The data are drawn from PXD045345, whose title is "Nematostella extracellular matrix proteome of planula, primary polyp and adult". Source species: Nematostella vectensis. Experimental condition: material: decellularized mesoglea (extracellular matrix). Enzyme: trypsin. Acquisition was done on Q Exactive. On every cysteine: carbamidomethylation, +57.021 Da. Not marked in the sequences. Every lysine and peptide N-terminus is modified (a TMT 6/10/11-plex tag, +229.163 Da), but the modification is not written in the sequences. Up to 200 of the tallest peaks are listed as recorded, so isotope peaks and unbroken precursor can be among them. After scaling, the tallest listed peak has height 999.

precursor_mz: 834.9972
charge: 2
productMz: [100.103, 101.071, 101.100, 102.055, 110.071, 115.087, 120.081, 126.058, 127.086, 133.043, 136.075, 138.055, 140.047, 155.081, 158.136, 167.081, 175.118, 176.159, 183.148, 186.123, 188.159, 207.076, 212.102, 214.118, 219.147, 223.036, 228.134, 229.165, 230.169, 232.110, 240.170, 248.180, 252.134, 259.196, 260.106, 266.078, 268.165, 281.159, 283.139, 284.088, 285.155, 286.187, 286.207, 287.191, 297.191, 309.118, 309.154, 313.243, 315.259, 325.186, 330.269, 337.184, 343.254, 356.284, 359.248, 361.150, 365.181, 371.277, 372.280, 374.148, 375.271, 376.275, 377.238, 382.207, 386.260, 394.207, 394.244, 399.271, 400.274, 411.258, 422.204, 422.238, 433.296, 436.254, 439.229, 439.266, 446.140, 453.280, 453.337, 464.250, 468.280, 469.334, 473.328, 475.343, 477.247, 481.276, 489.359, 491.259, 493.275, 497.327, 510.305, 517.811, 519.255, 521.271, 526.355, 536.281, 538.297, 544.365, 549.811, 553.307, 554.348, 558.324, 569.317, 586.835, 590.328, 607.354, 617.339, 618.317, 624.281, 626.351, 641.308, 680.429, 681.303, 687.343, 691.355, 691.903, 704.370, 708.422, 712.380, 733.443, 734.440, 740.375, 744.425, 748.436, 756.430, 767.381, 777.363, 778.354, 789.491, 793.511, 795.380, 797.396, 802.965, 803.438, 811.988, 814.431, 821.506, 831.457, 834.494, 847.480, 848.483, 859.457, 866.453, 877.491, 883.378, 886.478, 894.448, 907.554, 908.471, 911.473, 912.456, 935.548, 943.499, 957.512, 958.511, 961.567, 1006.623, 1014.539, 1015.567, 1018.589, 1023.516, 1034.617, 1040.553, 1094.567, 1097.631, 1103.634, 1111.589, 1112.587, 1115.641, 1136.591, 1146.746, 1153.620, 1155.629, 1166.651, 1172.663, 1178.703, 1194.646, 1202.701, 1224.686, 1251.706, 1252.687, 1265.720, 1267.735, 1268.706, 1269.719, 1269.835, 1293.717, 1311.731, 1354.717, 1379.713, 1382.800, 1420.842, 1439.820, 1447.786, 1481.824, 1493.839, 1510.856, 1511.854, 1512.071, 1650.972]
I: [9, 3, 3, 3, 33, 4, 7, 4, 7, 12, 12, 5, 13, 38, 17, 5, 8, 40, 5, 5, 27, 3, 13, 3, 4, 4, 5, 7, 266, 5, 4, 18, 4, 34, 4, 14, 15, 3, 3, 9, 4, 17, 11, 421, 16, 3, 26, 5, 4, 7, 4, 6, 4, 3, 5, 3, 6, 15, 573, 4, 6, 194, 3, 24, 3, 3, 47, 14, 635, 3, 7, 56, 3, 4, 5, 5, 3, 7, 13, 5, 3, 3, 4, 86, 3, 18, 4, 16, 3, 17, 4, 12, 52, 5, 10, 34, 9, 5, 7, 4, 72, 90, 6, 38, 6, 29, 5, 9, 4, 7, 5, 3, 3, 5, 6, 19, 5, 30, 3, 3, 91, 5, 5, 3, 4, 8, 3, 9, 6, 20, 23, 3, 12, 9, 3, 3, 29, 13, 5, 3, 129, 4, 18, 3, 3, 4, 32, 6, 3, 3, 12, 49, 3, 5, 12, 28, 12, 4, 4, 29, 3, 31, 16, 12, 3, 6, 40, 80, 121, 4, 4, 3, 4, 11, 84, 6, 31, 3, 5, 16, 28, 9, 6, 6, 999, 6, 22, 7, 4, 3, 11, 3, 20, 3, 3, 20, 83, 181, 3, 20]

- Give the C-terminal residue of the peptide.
  K = lysine.

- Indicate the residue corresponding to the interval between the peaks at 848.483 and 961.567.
  The residue mass of leucine or isoleucine (L/I) is 113.084, which matches the gap of 113.084.

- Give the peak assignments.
  y1 376.275, y2 475.343, y4 734.440, y5 848.483, y6 961.567, y7 1018.589, y8 1115.641, y8^2+ 558.324, y9 1172.663, y9^2+ 586.835, y10 1269.719, y11 1382.800, y11^2+ 691.903, b1 287.191, b2 400.274, b3 497.327, b4 554.348, b6 708.422, b7 821.506, b8 935.548, b9 1034.617, b10 1194.646, b11 1293.717, y1-NH3 359.248, y5-NH3 831.457, y8-NH3^2+ 549.811, y9-NH3 1155.629, y10-NH3 1252.687, a1 259.196, a2 372.280, a3 469.334, a4 526.355, a6 680.429, a7 793.511, a8 907.554, a9 1006.623, a10 1166.651, a11 1265.720, internal PG-CO 127.086, internal PG 155.081, internal NV-CO 186.123, internal GPG 212.102, internal NV 214.118, internal LN 228.134, internal VC-CO 232.110, internal PGP 252.134, internal VC 260.106, internal IPG 268.165, internal GLN 285.155, internal PGPG 309.154, internal GPGL 325.186, internal NVC 374.148, internal PGLN 382.207, internal PGPGL 422.238, internal PGLNV 481.276, internal PGPGLN 536.281, internal PGLNVC 641.308, imm. C(cam) 133.043, whole tag 230.169

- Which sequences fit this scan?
  GIPGPGLNVCVK - 99%